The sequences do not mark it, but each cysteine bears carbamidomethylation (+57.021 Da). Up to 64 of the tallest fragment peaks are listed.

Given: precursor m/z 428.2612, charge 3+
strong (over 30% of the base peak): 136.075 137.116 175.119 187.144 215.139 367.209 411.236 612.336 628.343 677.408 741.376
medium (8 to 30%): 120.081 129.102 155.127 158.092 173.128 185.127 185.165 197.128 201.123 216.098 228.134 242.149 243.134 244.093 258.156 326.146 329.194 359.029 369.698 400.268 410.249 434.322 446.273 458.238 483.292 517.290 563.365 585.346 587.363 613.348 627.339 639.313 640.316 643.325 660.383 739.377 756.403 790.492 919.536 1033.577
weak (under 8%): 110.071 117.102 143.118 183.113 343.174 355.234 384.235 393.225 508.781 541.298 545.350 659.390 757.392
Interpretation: LK[Label:13C(6)15N(2)]NELNELR[Label:13C(6)15N(4)]K[Label:13C(6)15N(2)] 90%
Molecular formula: C36[13C]18H97N9[15N]8O17; Protein's organism: Homo sapiens; Neutral mass: 1281.762 Da
Identified fragments:
m/z 137.116: y(1)-H2O
m/z 677.408: y(5)
m/z 790.492: y(6)
m/z 434.322: y(3)
m/z 517.290: y(8)(2+)
m/z 585.346: y(9)(2+)
m/z 563.365: y(4)
m/z 155.127: y(1)
m/z 660.383: y(5)-NH3
m/z 919.536: y(7)
m/z 1033.577: y(8)
m/z 545.350: y(4)-H2O
m/z 508.781: y(8)-NH3(2+)

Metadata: Sample species: Homo sapiens. Sample conditions: strain: PC-3; material: cells; extract: streptavidin pull-down of APEX-biotinylated proteins; silac mix: light empty-vector APEX control and heavy APEX-G3BP1. The proteins were cleaved with trypsin. The mass spectrometer used was Orbitrap Fusion Lumos, with HCD as the fragmentation method.